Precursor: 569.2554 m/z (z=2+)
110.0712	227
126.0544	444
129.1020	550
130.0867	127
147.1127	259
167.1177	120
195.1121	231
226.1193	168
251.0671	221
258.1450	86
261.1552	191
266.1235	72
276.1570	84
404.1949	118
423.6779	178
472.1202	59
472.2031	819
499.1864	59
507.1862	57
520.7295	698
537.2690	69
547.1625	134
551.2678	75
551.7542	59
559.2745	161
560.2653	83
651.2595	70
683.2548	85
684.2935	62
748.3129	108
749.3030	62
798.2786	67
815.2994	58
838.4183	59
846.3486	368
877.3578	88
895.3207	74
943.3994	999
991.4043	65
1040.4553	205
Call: PPPPEDDENK [99%]
Elemental formula: C48H72N12O20 | Intensity explained: 68% | Bonds covered: 7 of 9 | Observed mass: 1136.496 Da
Ion assignments: y1-H2O = 129.1020, y1-NH3 = 130.0867, y1 = 147.1127, a2 = 167.1177, b2 = 195.1121, y2 = 261.1552, y7++ = 423.6779, y8++ = 472.2031, y9++ = 520.7295, internal-PPPEDD = 651.2595, internal-PPEDDE = 683.2548, b7 = 748.3129, y6 = 749.3030, y7 = 846.3486, b8 = 877.3578, y8 = 943.3994, b9 = 991.4043, y9 = 1040.4553

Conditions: The study covers Homo sapiens and Mus musculus. The sample: strain: C57BL/6; material: cerebellum; genotype: wild type; extract: whole tissue lysate (8 M urea); method: Orbitrap Exploris 480. For digestion, trypsin was used. Method used for fragmentation: HCD.